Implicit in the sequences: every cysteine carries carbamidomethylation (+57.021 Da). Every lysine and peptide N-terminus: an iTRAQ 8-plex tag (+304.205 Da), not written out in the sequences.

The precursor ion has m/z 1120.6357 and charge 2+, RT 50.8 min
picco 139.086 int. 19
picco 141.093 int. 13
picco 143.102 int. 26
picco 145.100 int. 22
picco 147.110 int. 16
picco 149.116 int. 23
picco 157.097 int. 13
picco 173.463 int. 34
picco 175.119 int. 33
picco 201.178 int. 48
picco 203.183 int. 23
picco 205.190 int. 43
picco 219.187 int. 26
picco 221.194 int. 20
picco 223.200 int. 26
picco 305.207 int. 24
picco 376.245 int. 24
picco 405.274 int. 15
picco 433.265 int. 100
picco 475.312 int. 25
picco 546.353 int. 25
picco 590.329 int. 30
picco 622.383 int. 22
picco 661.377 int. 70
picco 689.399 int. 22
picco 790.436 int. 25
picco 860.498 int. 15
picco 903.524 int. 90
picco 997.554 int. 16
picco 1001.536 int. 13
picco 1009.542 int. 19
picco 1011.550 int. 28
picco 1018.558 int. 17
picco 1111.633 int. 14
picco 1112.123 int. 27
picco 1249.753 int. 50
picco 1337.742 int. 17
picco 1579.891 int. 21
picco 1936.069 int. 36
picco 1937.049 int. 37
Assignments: 175.119 is y1 +R, 590.329 is y5, 689.399 is y6 +V, 903.524 is y8 +TL, 1018.558 is y9 +D, 1579.891 is y11 +EK, 433.265 is b1 +Q, 546.353 is b2 +L, 661.377 is b3 +D, 790.436 is b4 +E, 1337.742 is b6 +KD, 1001.536 is y9-NH3, 860.498 is b10-H2O 2+, 405.274 is a1, 1111.633 is precursor-H2O 2+, 1112.123 is precursor-NH3 2+
Putative IDs:
1) QLDEKDTLVSQLSR, confident
Formula: C82[13C]14H166N26[15N]2O32; Theoretical neutral mass: 2239.2633 Da; Mass error: -2.9 ppm; Bonds covered: 9 of 13; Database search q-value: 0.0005; Residues whose order the peaks leave open: T7-L8, S10-S13

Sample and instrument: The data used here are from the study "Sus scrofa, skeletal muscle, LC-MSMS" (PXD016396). Biological source: Sus scrofa domesticus. The sample: run type: fraction series; strain: Duroc x Landrace x Large White crossbred; material: longissimus dorsi skeletal muscle; multiplexed diets: control (1.31% lysine), lysine deficiency (0.83% lysine), lysine rescue, pooled reference; fraction: 14. Digestion: trypsin. The mass spectrometer used was Orbitrap Fusion, with HCD as the fragmentation method.